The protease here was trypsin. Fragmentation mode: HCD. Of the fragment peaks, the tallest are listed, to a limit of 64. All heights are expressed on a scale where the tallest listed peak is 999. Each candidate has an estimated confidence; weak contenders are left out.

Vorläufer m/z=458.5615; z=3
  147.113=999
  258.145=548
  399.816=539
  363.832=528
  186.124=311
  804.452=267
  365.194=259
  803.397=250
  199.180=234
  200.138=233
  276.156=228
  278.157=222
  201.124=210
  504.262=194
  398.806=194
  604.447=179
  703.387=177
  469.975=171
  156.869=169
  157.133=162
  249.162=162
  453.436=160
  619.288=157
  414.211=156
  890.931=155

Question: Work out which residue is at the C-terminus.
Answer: Lysine, symbol K.

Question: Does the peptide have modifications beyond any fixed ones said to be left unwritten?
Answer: Modifications to report: none.

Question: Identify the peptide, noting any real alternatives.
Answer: NIHYINDDIEK
Confidence in the match: 99%

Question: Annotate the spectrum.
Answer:
| m/z | ion |
|---|---|
| 147.11 | y1+ |
| 200.14 | a2+ |
| 258.15 | y2-H2O+ |
| 276.16 | y2+ |
| 365.19 | b3+ |
| 414.21 | internal IHY |
| 504.26 | y4+ |
| 619.29 | y5+ |

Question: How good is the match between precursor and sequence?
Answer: The calculated m/z comes out at 458.5614, for an error of +0.3 ppm.

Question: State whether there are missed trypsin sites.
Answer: Missed cleavages: none.

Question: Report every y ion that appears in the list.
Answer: y1, y2, y4 and y5.